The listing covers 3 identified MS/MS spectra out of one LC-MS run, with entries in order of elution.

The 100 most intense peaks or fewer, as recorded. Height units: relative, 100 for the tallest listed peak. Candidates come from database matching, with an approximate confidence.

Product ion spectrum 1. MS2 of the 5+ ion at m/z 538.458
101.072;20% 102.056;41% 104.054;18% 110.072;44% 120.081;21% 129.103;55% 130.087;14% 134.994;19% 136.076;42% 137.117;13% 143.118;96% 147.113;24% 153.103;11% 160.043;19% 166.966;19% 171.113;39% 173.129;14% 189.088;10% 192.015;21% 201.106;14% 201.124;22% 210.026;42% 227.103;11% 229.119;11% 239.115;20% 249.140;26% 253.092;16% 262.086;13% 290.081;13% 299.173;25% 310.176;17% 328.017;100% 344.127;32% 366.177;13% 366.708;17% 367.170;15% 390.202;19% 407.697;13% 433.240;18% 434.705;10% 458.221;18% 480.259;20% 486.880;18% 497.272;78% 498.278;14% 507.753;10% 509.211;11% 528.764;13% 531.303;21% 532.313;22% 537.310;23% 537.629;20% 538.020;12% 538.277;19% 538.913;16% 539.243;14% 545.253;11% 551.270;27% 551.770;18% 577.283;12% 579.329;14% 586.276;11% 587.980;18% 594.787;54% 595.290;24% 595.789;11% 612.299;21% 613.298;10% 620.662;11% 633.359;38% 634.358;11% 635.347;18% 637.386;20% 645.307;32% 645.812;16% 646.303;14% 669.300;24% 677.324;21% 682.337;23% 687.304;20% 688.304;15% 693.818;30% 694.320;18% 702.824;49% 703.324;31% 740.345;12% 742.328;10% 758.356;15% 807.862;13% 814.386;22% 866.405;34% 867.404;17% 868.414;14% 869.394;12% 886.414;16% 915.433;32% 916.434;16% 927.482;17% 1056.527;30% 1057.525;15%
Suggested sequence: AVQLKEEEEPMDTSSVTHTEHYK
Posterior probability: 0.99
Modifications: none
Observed mass: 2687.254 Da
Order not shown by the fragments: A1-V2, L4-E8, T19-H21
Peak identities: y1 at 147.113, y2 at 310.176, y5 at 677.324, y6 at 814.386, y6^2+ at 407.697, y7 at 915.433, y7^2+ at 458.221, y8^2+ at 507.753, y9^2+ at 551.270, y10^2+ at 594.787, y11^2+ at 645.307, y12^2+ at 702.824, b2 at 171.113, b3 at 299.173, b8 at 927.482, b9 at 1056.527, b9^2+ at 528.764, b10^2+ at 577.283, y1-H2O at 129.103, y1-NH3 at 130.087, y10-NH3^2+ at 586.276, y12-H2O^2+ at 693.818, y14-H2O^2+ at 807.862, b2-H2O at 153.103, b13-NH3^2+ at 742.328, a2 at 143.118, int(PMD) at 344.127, imm(Q) at 101.072, imm(E) at 102.056, imm(M) at 104.054, imm(H) at 110.072, imm(Y) at 136.076, y9^2+ 13C at 551.770, y10^2+ 13C at 595.290, y10^2+ 13C2 at 595.789, y11^2+ 13C at 645.812, y12-H2O^2+ 13C at 694.320, y12^2+ 13C at 703.324, y7 13C at 916.434, b9 13C at 1057.525

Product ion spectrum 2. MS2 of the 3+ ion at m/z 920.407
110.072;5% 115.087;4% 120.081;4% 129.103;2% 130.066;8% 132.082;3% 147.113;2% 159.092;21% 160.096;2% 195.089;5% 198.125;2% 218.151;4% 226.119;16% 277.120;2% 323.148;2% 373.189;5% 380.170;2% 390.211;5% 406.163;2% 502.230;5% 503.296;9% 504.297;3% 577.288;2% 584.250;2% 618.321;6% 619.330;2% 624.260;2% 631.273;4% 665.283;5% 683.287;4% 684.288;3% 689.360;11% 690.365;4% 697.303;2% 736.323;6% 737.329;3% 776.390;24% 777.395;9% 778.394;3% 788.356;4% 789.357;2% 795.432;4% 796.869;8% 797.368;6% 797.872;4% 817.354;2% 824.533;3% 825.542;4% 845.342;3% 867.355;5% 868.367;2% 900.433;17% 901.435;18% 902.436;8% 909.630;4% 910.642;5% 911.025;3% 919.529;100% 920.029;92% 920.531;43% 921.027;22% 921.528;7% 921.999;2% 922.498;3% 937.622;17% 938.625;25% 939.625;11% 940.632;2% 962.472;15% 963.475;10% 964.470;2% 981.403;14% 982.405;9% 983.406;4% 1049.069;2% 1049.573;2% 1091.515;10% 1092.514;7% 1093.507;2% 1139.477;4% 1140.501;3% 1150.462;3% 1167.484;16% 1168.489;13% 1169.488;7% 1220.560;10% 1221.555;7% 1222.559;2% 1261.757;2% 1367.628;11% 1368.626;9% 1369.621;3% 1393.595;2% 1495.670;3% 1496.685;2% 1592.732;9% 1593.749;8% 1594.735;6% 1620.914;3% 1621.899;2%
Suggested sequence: ANHGPGMAMNWPQFEEWSADLNRT
Posterior probability: 0.99
Modifications: none
Observed mass: 2758.199 Da
Order not shown by the fragments: A1-H3, P5-M7, N22-T24
Peak identities: y3 at 390.211, y4 at 503.296, y5 at 618.321, y6 at 689.360, y7 at 776.390, y8 at 962.472, y9 at 1091.515, y10 at 1220.560, y11 at 1367.628, y12 at 1495.670, y13 at 1592.732, y13^2+ at 796.869, b3 at 323.148, b4 at 380.170, b7 at 665.283, b8 at 736.323, b9 at 867.355, b10 at 981.403, b11 at 1167.484, b11^2+ at 584.250, y3-NH3 at 373.189, y13-NH3^2+ at 788.356, b11-NH3 at 1150.462, b12-NH3^2+ at 624.260, int(HG) at 195.089, int(PQ-CO) at 198.125, int(PQ) at 226.119, int(FE) at 277.120, int(FEE) at 406.163, int(PQFE) at 502.230, int(PQFEE) at 631.273, int(PQFEEW) at 817.354, imm(H) at 110.072, imm(F) at 120.081, imm(W) at 159.092, imm(W) 13C at 160.096, y4 13C at 504.297, y5 13C at 619.330, y6 13C at 690.365, b8 13C at 737.329, y7 13C at 777.395, y7 13C2 at 778.394, y13^2+ 13C at 797.368, y13^2+ 13C2 at 797.872, y8 13C at 963.475, b10 13C at 982.405, b10 13C2 at 983.406, y9 13C at 1092.514, b11 13C at 1168.489, b11 13C2 at 1169.488, y10 13C at 1221.555, y10 13C2 at 1222.559, y11 13C at 1368.626, y11 13C2 at 1369.621, y12 13C at 1496.685, y13 13C at 1593.749

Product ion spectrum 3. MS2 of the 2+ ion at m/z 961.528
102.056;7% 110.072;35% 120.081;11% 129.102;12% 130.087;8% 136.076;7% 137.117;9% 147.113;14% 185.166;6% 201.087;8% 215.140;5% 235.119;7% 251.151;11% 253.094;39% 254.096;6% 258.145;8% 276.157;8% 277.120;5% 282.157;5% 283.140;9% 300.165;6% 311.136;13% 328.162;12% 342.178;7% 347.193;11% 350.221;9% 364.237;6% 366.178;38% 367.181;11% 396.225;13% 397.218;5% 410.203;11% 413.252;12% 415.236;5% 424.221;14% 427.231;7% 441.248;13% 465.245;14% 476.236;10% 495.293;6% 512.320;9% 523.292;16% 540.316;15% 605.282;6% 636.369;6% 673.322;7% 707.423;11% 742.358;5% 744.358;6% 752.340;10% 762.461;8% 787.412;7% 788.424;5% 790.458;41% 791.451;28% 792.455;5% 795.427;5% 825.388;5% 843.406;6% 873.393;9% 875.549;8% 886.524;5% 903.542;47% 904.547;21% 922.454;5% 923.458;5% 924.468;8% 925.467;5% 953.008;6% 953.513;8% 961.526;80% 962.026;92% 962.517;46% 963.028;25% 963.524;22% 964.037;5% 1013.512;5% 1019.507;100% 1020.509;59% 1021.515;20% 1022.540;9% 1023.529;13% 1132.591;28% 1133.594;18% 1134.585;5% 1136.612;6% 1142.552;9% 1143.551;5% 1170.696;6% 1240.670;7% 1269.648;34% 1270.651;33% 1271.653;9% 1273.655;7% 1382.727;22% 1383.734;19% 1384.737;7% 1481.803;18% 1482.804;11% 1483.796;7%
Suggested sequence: IGNGVVIHLPGLFEEAEK
Posterior probability: 0.99
Modifications: none
Observed mass: 1921.041 Da
Order not shown by the fragments: I1-G4, G11-L12
Peak identities: y1 at 147.113, y2 at 276.157, y3 at 347.193, y4 at 476.236, y5 at 605.282, y6 at 752.340, y8 at 922.454, y9 at 1019.507, y10 at 1132.591, y11 at 1269.648, y12 at 1382.727, y13 at 1481.803, b4 at 342.178, b5 at 441.248, b6 at 540.316, b8 at 790.458, b9 at 903.542, b12 at 1170.696, y1-H2O at 129.102, y1-NH3 at 130.087, y2-H2O at 258.145, b5-NH3 at 424.221, b6-NH3 at 523.292, b7-NH3 at 636.369, b9-NH3 at 886.524, a5 at 413.252, a6 at 512.320, a8 at 762.461, a9 at 875.549, precursor-NH3^2+ at 953.008, precursor^2+ at 961.526, int(EA) at 201.087, int(IH) at 251.151, int(FE) at 277.120, int(GNGV) at 328.162, int(VIH) at 350.221, int(IHL) at 364.237, int(PGLF) at 415.236, int(PGLFEE) at 673.322, imm(E) at 102.056, imm(H) at 110.072, imm(F) at 120.081, b9 13C at 904.547, y8 13C at 923.458, precursor-NH3^2+ 13C at 953.513, precursor^2+ 13C at 962.026, y9 13C at 1020.509, y9 13C2 at 1021.515, y10 13C at 1133.594, y11 13C at 1270.651, y11 13C2 at 1271.653, y12 13C at 1383.734, y12 13C2 at 1384.737, y13 13C at 1482.804, y13 13C2 at 1483.796

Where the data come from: The sample is from Homo sapiens. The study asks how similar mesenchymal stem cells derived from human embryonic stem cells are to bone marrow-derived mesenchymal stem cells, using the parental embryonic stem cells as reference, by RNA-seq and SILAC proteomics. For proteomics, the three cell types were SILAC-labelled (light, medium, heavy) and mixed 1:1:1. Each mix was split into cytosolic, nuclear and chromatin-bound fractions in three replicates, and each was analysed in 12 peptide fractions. Experimental condition: material: cultured cells; method: SILAC triplex (light, medium, heavy), Q Exactive HCD DDA; mixed cell types: embryonic stem cells, embryonic stem cell-derived MSC, bone marrow-derived MSC; extract: cytosolic protein fraction; fraction: 3. Fragmentation was done with HCD.